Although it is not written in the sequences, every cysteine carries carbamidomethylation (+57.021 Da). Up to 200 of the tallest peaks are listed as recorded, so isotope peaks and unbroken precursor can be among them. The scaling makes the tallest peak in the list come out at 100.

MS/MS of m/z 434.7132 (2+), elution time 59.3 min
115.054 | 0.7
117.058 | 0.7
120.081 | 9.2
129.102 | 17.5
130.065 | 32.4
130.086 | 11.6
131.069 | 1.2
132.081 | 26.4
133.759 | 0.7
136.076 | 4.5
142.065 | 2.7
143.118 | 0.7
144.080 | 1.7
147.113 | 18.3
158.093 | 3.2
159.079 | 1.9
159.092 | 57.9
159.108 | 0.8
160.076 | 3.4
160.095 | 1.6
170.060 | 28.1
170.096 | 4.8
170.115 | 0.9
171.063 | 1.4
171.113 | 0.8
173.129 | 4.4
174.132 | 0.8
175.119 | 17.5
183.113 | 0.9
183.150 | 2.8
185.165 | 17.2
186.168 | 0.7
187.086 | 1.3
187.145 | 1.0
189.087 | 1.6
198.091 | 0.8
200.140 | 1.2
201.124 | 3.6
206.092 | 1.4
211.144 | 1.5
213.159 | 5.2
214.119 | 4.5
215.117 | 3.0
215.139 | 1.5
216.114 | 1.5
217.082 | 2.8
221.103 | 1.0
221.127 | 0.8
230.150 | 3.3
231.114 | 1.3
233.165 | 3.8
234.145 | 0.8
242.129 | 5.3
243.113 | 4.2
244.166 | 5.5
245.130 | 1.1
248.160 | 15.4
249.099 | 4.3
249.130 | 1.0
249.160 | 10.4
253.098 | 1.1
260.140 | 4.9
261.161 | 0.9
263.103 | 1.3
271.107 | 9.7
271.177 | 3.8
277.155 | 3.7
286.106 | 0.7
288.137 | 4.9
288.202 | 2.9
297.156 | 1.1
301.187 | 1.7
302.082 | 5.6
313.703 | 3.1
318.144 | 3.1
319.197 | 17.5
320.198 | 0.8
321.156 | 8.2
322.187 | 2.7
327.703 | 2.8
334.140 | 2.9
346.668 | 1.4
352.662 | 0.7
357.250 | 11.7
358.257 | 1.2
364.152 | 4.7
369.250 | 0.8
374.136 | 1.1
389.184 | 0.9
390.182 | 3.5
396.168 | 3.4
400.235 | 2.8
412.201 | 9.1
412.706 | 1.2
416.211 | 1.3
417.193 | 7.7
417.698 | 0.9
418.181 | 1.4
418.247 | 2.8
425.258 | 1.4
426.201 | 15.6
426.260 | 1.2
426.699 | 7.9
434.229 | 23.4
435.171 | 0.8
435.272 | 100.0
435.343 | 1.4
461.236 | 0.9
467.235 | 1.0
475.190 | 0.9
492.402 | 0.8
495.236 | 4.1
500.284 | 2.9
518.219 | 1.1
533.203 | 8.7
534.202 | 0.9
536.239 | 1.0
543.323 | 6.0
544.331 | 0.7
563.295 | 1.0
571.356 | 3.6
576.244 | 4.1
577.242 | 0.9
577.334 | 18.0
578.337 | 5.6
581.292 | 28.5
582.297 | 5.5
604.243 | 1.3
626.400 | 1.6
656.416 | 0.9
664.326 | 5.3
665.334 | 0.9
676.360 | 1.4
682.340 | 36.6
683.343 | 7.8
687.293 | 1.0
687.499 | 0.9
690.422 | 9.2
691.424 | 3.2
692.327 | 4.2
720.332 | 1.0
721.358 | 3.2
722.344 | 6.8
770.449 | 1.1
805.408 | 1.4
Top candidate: WTFDATK
Est. probability: 99%
Close rivals: none found
Mods: none | Calculated mass: 867.4127 Da | Error: -0.9 ppm | Explained intensity: 34% | Protein match: DUF5640 domain-containing protein (BSQ49_12200, A0A3Q8CYH9) | Residues: 38-44 | Species: Liquorilactobacillus hordei
Marked peaks:
ion	m/z
y1	147.113
y2	248.160
y3	319.197
y5	581.292
y6	682.340
b2	288.137
y1-18	129.102
y1-17	130.086
y2-18	230.150
y3-18	301.187
y4-18	416.211
y6-18	664.326
b3-18	417.193
a2	260.140
prec-17^2	426.201
int FDA	334.140
int TFD	364.152
immonium F	120.081
immonium W	159.092
immonium W+i	160.095
y3+i	320.198
prec-17^2+i	426.699
y5+i	582.297
y6-18+i	665.334
y6+i	683.343

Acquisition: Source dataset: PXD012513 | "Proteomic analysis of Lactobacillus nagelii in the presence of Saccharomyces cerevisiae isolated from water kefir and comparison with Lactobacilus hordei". Experimental condition: organism: Liquorilactobacillus hordei; strain: TMW 1.1822; material: whole culture cells; treatment: none (single culture); time: 10 hour; medium: water kefir medium. The protein sample was treated with trypsin for digestion. The fragmentation method was HCD, and the measurements were made on Q Exactive HF.